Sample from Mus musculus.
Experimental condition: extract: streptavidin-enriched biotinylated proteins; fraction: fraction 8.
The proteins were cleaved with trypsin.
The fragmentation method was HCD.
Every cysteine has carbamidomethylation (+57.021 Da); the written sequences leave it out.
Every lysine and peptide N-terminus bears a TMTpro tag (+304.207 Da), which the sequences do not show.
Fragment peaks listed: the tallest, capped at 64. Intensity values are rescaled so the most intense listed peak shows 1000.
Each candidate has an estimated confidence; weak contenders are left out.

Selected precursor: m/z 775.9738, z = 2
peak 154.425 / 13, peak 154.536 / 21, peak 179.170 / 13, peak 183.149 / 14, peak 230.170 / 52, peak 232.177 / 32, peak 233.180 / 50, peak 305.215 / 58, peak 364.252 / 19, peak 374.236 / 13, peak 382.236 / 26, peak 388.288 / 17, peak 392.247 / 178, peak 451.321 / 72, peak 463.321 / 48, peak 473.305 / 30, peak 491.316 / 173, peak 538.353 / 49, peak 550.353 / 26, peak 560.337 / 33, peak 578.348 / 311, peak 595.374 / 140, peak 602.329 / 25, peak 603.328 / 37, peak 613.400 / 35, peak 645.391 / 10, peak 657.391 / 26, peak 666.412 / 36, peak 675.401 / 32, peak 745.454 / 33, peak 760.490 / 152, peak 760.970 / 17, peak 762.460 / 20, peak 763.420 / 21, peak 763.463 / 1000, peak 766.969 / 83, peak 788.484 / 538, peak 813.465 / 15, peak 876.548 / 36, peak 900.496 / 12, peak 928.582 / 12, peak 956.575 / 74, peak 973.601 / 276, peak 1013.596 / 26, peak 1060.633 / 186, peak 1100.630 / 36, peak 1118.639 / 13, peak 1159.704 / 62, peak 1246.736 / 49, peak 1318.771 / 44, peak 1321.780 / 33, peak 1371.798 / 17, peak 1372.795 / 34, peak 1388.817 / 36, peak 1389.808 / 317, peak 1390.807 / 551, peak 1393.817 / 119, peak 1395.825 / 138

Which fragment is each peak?
whole tag at 305.22; a1 at 364.25; y5++ at 382.24; b1 at 392.25; y1 at 451.32; a2 at 463.32; b2-H2O at 473.31; b2 at 491.32; y2 at 538.35; a3 at 550.35; b3-H2O at 560.34; b3 at 578.35; y3 at 595.37; b4-H2O at 657.39; y4 at 666.41; b4 at 675.40; y5-H2O at 745.45; a5 at 760.49; y5 at 763.46; precursor-H2O++ at 766.97; b5 at 788.48; y6 at 876.55; a7 at 928.58; b7 at 956.58; y7 at 973.60; b8 at 1013.60; y8 at 1060.63; b9 at 1100.63; y9 at 1159.70

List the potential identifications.
SVSPIPAGSK
Chance of being right: 0.99

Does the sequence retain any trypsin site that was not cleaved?
No.